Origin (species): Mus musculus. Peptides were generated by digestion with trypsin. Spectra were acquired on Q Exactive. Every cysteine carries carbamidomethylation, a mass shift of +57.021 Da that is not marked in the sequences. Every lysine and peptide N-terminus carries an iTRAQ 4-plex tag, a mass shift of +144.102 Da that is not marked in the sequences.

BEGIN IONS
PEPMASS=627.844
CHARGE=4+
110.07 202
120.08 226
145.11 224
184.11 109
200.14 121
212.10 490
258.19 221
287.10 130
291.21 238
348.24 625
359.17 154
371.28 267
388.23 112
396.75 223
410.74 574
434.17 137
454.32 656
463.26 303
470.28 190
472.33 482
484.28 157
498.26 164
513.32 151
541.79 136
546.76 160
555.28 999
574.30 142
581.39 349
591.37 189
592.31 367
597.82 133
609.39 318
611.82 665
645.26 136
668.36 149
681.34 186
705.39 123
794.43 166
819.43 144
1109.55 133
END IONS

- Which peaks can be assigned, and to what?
  y1 +K: 291.21
y2 +G: 348.24
y3 +N[Deamidated]: 463.26
y4 +E: 592.31
y5 +I: 705.39
y6 +N: 819.43
b5: 681.34
b6 +I: 794.43
b8^2+ +SN: 498.26
b9 +N: 1109.55
b9^2+: 555.28
b10^2+ +L: 611.82
b11^2+ +L: 668.36
y4-18: 574.30
b9-17^2+: 546.76
imm H: 110.07
tag ion: 145.11

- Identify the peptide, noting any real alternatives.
  #1 GHLDNISNNLLIGAINIEN[Deamidated]GK (confidence 99%)

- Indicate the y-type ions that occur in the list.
  y1, y2, y3, y4, y5 and y6.

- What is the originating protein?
  Aconitate hydratase, mitochondrial (Aco2, Q99KI0), residues 608 to 628.

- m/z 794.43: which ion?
  m/z: 794.43 | Ion: b6 | Description: the first 6 residues (GHLDNI), charge 1+

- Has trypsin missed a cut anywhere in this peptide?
  None.